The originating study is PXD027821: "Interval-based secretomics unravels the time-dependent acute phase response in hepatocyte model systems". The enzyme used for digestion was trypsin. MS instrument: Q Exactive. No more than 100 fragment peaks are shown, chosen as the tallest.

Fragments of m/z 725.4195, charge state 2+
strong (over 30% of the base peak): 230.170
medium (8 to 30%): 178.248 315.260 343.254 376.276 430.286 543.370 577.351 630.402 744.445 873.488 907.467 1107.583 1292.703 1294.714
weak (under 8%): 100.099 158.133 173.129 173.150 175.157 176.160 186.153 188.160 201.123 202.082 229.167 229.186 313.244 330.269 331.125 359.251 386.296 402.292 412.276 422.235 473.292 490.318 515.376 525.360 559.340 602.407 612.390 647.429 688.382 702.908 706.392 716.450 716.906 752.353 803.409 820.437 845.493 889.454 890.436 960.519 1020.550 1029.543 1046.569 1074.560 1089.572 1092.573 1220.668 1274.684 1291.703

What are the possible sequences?
  (+229.16)-ISLSNESNK(+229.16), 99%

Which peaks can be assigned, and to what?
ion	m/z
tag ion	230.170
b2	430.286
a1	315.260
b1	343.254
y3	577.351
y8	1107.583
y6	907.467
y1	376.276
b6	873.488
b4	630.402
b3	543.370
b5	744.445
y2	490.318
a3	515.376
y5	820.437
y4	706.392
a6	845.493
y7	1020.550
b7	960.519
b2-18	412.276
a2	402.292
b8	1074.560
p-17^2	716.906
a4	602.407
y4-18	688.382
b3-18	525.360
y2-17	473.292
y5-17	803.409
int SL-28	173.129
int SNE	331.125
y6-18	889.454
a5	716.450
int SL	201.123
int SN	202.082
b4-18	612.390
y3-18	559.340
y6-17	890.436
a8	1046.569
y1-17	359.251
y8-18	1089.572